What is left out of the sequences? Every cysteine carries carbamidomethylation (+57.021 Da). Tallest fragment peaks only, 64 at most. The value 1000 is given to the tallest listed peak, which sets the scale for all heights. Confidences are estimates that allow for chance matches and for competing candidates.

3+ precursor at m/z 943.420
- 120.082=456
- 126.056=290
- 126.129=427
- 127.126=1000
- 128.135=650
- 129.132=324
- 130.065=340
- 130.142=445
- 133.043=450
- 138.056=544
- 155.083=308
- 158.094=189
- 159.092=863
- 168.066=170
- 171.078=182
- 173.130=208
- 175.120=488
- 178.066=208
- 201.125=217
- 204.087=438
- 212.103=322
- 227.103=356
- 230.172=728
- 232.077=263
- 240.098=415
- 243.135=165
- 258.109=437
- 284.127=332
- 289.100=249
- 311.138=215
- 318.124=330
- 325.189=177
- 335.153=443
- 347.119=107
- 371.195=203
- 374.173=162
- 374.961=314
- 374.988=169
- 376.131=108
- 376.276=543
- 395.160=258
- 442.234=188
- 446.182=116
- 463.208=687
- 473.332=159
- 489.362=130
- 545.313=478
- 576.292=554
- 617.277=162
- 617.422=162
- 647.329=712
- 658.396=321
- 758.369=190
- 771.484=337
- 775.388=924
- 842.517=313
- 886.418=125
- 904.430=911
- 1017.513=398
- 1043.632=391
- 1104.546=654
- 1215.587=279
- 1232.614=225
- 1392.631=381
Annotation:
m/z 175.120: y1
m/z 335.153: y2
m/z 463.208: y3
m/z 576.292: y4
m/z 647.329: y5
m/z 775.388: y6
m/z 904.430: y7
m/z 1017.513: y8
m/z 1104.546: y9
m/z 1232.614: y10
m/z 1392.631: y11
m/z 158.094: y1-NH3
m/z 318.124: y2-NH3
m/z 446.182: y3-NH3
m/z 886.418: y7-H2O
m/z 1215.587: y10-NH3
m/z 171.078: b2-H2O
m/z 258.109: b3-H2O
m/z 371.195: b4-H2O
m/z 442.234: b5-H2O
m/z 155.083: internal GP
m/z 173.130: internal SL-CO
m/z 201.125: internal SL
m/z 227.103: internal PE
m/z 232.077: internal AC
m/z 243.135: internal LE
m/z 284.127: internal Q[+0.9840]GP
m/z 347.119: internal WC
m/z 374.173: internal PEF
m/z 376.131: internal CQS
m/z 120.082: imm. F
m/z 133.043: imm. C(cam)
m/z 159.092: imm. W
Match: TSSLACAQ[+0.9840]GPEFWCQSLEQALQCR
Assignment confidence: 0.70
Not ruled out: TSSLACAQGPEFWCQSLEQALQCR picked at isotope +1, probability 0.20
The extra dalton could be deamidation or an isotope peak.
Source protein: Pulmonary surfactant-associated protein B (SFTPB, P07988) | Measured neutral mass: 2827.238 Da

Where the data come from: Organism(s): Homo sapiens. A parallel-group case-control clinical study asked how the transitions from chronic cigarette smoke exposure to early COPD are reflected in the induced sputum proteome. Age- and gender-matched current healthy smokers, current-smoker COPD patients, former smokers and never smokers were sampled. Cell-free sputum supernatants were quantified by isobaric (TMT) labelling, with matched sets multiplexed per run and acquired in two modes. Experimental condition: material: induced sputum supernatant. Which fragmentation method? HCD.